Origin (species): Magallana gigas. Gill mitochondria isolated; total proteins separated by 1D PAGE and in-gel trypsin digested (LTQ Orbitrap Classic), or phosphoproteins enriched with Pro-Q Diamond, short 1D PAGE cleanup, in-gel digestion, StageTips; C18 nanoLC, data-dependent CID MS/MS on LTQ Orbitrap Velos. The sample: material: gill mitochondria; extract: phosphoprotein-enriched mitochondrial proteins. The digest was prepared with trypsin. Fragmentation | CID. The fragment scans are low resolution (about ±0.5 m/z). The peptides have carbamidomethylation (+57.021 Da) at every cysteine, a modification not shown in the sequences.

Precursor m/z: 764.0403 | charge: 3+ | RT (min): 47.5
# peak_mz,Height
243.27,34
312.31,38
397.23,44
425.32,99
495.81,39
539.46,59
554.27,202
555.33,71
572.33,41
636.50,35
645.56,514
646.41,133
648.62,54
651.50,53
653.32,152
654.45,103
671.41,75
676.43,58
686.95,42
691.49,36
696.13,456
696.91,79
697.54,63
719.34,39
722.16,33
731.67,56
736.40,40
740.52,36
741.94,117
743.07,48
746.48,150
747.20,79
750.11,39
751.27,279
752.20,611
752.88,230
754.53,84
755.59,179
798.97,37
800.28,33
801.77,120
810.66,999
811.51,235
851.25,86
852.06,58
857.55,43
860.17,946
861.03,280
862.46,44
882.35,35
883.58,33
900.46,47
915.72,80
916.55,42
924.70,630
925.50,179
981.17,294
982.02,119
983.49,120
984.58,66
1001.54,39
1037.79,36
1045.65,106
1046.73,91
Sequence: EAELEVTQTPDSKGESTVQNK
Match probability: 0.99
Close rivals: n/a
Mods: none | Molecular formula: C94H156N26O40 | Calculated mass: 2289.0972 Da | Mass error: +0.8 ppm | Bonds covered: 10 of 20 | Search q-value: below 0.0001 | Order taken from the database: E1-A2, T7-Q8, P10-D11, S12-K13, G14-E15, S16-K21
Peak annotations: {"676.43": "y6", "862.46": "y8", "539.46": "y10^2+", "645.56": "y12^2+", "696.13": "y13^2+", "810.66": "y15^2+", "860.17": "y16^2+", "924.70": "y17^2+", "981.17": "y18^2+", "1045.65": "y19^2+", "671.41": "b6", "900.46": "b8", "1001.54": "b9", "554.27": "b5-18", "653.32": "b6-18", "882.35": "b8-18", "983.49": "b9-18", "851.25": "b16^2+ or y16-18^2+", "555.33": "b5-18 isotope", "984.58": "b9-18 isotope"}